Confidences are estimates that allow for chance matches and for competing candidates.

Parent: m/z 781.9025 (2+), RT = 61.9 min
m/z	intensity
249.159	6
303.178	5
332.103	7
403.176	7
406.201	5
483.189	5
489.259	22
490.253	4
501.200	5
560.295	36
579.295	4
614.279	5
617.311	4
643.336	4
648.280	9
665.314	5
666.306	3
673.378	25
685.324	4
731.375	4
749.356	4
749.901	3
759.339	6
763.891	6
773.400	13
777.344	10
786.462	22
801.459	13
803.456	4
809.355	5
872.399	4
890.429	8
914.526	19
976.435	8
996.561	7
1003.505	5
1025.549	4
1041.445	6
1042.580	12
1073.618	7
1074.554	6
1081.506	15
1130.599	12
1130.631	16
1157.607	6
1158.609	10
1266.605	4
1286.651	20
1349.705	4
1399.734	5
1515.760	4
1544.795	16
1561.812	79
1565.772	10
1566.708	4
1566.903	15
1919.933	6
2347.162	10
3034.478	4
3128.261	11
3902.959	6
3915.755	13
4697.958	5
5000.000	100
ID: YIEDQQLLAWQR
Confidence: 0.99
Also possible: nothing close
PTMs: none
Theoretical neutral mass: 1561.7889 Da
Mass error: +1.0 ppm
Explained intensity: 31%
Backbone bonds with an ion: 10 of 11
Precursor neutral mass: 1561.790 Da
Stretches of unproven order: Q11-R12
Marked peaks:
mz,ion
249.159,a2
303.178,y2
406.201,b3
489.259,y3
560.295,y4
673.378,y5
759.339,b6-H2O
777.344,b6
786.462,y6
890.429,b7
914.526,y7
1003.505,b8
1025.549,y8-NH3
1042.580,y8
1074.554,b9
1157.607,y9
1286.651,y10
1399.734,y11

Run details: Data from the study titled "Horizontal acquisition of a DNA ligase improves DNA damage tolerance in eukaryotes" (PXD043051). Taxon: Adineta vaga. The sample: material: whole animal soluble protein extract. The proteins underwent trypsin digestion. The data come from timsTOF Pro.